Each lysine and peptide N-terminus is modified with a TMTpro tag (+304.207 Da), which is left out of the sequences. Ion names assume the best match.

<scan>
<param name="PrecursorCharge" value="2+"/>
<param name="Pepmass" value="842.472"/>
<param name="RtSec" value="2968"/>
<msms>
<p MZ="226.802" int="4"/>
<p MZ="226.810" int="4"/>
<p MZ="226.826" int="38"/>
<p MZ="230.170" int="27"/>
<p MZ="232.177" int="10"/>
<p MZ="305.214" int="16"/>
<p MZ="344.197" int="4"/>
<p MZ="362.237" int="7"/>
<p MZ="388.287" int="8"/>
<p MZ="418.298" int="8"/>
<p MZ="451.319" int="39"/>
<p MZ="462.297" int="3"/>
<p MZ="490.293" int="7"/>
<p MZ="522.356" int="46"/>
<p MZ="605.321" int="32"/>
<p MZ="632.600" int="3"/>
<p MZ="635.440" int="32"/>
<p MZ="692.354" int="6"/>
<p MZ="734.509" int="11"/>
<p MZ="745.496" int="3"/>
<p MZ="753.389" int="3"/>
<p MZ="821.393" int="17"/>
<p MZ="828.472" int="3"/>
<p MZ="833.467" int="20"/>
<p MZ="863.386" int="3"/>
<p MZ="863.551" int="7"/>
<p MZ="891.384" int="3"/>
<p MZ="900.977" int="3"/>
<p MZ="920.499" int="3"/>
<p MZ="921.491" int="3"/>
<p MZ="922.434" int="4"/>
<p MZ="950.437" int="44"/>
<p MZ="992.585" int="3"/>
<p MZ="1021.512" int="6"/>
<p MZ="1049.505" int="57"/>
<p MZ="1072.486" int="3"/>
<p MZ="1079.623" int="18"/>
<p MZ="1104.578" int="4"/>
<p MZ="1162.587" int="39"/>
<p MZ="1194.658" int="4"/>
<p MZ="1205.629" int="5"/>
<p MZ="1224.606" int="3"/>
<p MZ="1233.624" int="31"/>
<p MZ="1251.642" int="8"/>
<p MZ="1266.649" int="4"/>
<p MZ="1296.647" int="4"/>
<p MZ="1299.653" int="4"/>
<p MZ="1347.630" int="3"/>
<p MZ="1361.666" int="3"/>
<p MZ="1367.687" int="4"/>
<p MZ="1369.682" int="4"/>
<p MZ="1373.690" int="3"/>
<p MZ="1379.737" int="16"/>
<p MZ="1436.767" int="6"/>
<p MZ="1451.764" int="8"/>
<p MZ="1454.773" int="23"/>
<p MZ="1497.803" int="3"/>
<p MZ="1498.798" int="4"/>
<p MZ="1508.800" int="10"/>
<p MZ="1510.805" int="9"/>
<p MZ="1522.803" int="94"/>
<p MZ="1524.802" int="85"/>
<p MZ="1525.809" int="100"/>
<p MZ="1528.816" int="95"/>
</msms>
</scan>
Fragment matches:
m/z 451.319: y1 +K
m/z 522.356: y2 +A
m/z 635.440: y3 +I
m/z 734.509: y4 +V
m/z 863.551: y5 +E
m/z 992.585: y6 +E
m/z 1079.623: y7 +S
m/z 1194.658: y8 +D
m/z 362.237: b1 +G
m/z 490.293: b2 +Q
m/z 605.321: b3 +D
m/z 692.354: b4 +S
m/z 821.393: b5 +E
m/z 950.437: b6 +E
m/z 1049.505: b7 +V
m/z 1162.587: b8 +I
m/z 1233.624: b9 +A
m/z 462.297: a2
m/z 1021.512: a7
m/z 1205.629: a9
m/z 833.467: parent-H2O²⁺
m/z 305.214: whole tag
Putative peptide: GQDSEEVIAK [0.99]
Modifications: only the fixed ones; Monoisotopic mass: 1682.9336 Da; Matched intensity: 42%; Backbone bonds with an ion: 9 of 9; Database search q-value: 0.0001; Precursor neutral mass: 1682.929 Da; Residues whose order the peaks leave open: none

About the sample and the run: The digestion used trypsin. Data were collected on Orbitrap Fusion Lumos.